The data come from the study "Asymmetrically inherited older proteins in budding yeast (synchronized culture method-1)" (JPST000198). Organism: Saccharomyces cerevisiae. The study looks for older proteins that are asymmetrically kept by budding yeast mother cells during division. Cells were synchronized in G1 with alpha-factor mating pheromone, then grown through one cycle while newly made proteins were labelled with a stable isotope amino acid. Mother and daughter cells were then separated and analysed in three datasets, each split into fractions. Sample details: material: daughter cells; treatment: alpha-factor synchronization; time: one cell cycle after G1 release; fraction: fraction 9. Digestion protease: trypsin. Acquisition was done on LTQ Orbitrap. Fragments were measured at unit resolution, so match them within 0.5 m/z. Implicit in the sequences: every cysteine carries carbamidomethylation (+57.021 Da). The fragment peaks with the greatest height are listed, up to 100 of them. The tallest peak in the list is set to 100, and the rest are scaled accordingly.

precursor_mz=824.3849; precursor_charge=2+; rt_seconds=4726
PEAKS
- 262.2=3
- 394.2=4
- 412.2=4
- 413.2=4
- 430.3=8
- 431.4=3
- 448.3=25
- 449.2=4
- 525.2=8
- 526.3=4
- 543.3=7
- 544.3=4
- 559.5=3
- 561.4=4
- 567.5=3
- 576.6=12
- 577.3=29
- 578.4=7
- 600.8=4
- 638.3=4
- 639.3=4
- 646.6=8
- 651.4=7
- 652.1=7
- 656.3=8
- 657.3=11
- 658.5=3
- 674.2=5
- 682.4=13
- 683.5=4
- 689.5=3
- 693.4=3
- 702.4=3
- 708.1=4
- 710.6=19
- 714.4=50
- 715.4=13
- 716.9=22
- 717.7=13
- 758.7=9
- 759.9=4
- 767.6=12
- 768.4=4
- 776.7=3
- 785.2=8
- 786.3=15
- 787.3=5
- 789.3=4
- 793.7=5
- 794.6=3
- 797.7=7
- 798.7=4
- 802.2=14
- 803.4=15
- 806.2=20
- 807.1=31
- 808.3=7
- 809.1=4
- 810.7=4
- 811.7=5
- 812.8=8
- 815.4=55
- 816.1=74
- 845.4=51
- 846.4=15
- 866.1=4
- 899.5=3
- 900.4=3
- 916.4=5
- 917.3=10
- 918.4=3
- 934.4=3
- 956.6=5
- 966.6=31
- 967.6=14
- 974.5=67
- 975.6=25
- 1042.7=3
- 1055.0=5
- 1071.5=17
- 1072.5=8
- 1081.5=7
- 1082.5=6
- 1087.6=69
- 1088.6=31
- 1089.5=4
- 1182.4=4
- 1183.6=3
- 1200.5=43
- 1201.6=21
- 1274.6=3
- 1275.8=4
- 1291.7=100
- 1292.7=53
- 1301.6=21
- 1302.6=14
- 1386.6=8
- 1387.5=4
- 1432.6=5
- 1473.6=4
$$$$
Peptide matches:
  NTMTLLEMHEWSR - very high
Theoretical neutral mass: 1646.7545 Da
Mass error: +0.5 ppm
Explained intensity: 50%
Protein match: Folylpolyglutamate synthase (MET7, Q08645)
Position in protein: 96-108
Measured neutral mass: 1646.755 Da
Interpreted peaks:
- 262.2: y2
- 448.3: y3 or b4
- 543.3: b5-H2O
- 561.4: b5
- 577.3: y4
- 578.4: y4 isotope
- 651.4: y10 2+
- 656.3: b6-H2O
- 657.3: b6-NH3
- 658.5: b6-NH3 isotope
- 714.4: y5
- 715.4: y5 isotope
- 716.9: y11 2+
- 767.6: y12 2+
- 803.4: b7
- 815.4: parent-H2O 2+
- 845.4: y6
- 846.4: y6 isotope
- 916.4: b8-H2O
- 917.3: b8-NH3
- 918.4: b8-NH3 isotope
- 934.4: b8
- 974.5: y7
- 975.6: y7 isotope
- 1071.5: b9
- 1072.5: b9 isotope
- 1087.6: y8
- 1088.6: y8 isotope
- 1200.5: y9 or b10
- 1301.6: y10
- 1302.6: y10 isotope
- 1386.6: b11
- 1387.5: b11 isotope
- 1432.6: y11
- 1473.6: b12